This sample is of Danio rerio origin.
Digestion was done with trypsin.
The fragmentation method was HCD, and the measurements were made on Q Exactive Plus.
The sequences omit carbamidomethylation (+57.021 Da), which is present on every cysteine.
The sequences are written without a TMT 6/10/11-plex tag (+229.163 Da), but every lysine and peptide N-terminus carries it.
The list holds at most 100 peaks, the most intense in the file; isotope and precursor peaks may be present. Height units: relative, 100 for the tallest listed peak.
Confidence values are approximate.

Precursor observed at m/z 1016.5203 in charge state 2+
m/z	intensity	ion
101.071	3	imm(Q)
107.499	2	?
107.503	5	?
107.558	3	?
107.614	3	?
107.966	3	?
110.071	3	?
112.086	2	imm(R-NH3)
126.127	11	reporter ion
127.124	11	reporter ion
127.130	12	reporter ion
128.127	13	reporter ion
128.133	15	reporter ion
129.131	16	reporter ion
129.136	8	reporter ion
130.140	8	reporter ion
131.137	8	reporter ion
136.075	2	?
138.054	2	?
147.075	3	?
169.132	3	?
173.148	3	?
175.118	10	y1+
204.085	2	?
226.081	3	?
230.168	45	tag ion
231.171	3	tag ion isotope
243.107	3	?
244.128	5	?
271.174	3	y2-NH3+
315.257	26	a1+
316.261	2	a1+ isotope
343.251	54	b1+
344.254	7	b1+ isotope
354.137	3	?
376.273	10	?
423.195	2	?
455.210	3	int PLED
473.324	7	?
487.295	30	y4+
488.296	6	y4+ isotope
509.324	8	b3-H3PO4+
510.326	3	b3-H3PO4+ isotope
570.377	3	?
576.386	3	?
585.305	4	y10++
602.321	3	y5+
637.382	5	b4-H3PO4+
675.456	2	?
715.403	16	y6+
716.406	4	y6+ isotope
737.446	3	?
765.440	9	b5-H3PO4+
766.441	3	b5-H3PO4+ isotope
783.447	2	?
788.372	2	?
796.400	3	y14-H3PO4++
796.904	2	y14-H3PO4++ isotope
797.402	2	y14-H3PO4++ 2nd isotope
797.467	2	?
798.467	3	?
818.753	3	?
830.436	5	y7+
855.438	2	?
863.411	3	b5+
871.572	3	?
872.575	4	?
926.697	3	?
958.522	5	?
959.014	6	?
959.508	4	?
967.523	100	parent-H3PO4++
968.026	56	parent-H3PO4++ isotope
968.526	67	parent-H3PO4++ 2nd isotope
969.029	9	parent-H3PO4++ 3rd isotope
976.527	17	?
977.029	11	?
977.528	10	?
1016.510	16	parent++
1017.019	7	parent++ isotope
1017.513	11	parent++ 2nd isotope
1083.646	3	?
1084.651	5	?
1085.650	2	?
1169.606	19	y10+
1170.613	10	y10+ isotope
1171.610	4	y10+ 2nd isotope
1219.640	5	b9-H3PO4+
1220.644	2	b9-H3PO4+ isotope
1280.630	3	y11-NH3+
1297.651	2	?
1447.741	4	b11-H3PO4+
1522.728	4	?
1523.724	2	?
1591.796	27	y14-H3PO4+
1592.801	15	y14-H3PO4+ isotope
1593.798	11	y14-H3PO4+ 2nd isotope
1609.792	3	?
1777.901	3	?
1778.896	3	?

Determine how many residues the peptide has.
It has 15 residues.

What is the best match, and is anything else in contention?
1. LPS(+79.97)QQPLEDLDAQLR | high